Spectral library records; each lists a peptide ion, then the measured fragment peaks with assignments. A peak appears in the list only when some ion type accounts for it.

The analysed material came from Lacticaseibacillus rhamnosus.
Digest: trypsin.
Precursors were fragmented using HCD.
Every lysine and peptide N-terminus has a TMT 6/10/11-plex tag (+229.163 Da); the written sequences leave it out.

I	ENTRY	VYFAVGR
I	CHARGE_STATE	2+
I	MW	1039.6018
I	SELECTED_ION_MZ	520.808
peak_mz    INTENSITY  Ion
================================
710.408    999        b4
230.170    819        intact tag
175.119    804        y1
712.379    697        y6
329.238    561        b1
301.243    466        a1
639.369    443        b3
492.300    381        b2
809.478    326        b5
215.113    314        y2-NH3
158.092    307        y1-NH3
866.486    267        b6
112.087    183        imm R-NH3
402.247    160        y4
549.312    156        y5
511.802    120        parent-H2O^2
314.181    103        y3-NH3
120.081    99         imm F
611.374    92         a3
382.177    82         internal-YFA
481.241    78         internal-YFAV
END
Est. probability: 98%

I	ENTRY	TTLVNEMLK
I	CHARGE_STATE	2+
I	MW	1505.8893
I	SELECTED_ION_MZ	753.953
peak_mz    INTENSITY  Ion
================================
230.170    999        intact tag
376.276    618        y1
863.487    491        y5
745.443    477        parent-NH3^2
545.349    445        b3
644.418    439        b4
962.554    381        y6
887.507    352        b6
744.948    305        parent-H2O^2
1176.691   300        y8
432.265    292        b2
331.219    288        b1
1018.550   285        b7
620.401    281        y3
758.462    237        b5
489.360    218        y2
749.441    207        y4
1131.631   205        b8
1075.646   160        y7
303.223    127        a1
517.356    124        a3
527.340    102        b3-H2O
859.509    83         a6
404.273    66         a2
414.255    62         b2-H2O
990.554    57         a7
616.423    57         a4
END
Est. probability: 99%